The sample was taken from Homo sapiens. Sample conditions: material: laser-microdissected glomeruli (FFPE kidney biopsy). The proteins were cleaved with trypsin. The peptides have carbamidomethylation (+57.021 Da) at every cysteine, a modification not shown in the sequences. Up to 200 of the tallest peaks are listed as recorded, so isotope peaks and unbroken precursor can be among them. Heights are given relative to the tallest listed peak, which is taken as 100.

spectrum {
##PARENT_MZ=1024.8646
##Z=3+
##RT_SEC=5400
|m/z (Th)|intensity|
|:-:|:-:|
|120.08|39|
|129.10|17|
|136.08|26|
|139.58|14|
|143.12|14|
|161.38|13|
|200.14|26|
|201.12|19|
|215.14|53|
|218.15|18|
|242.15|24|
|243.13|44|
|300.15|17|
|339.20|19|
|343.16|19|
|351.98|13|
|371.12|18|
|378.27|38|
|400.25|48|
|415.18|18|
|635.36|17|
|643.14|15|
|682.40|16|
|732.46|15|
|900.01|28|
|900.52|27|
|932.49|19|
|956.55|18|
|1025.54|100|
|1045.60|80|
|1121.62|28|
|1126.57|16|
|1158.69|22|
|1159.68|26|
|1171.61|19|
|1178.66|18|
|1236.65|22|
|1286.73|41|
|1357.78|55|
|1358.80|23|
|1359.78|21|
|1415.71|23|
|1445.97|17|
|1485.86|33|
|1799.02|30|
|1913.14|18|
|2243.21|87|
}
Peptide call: LEGDSTDLSDQIAELQAQIAELK(me)MQLAK
Reliability: very low
Not ruled out: LEGDSTDLSDQIAELQAQIAE(me)LKMQLAK (very low)
The peaks do not settle the modification site.
Precursor neutral mass: 3071.572 Da
Fragment annotation for the leading candidate:
| m/z | ion |
|---|---|
| 129.10 | y1-H2O |
| 200.14 | y2-H2O |
| 201.12 | y2-NH3 |
| 215.14 | a2 |
| 218.15 | y2 |
| 242.15 | int QI |
| 243.13 | b2 |
| 300.15 | b3 |
| 415.18 | b4 |
| 635.36 | y11-NH3²⁺ |
| 732.46 | y6 |
| 900.01 | y16²⁺ |
| 956.55 | y17²⁺ |
| 1045.60 | y9 |
| 1121.62 | y20²⁺ |
| 1158.69 | y10 |
| 1286.73 | y11 |
| 1357.78 | y12 |
| 1415.71 | y26²⁺ |
| 1485.86 | y13 |
| 1799.02 | y16 |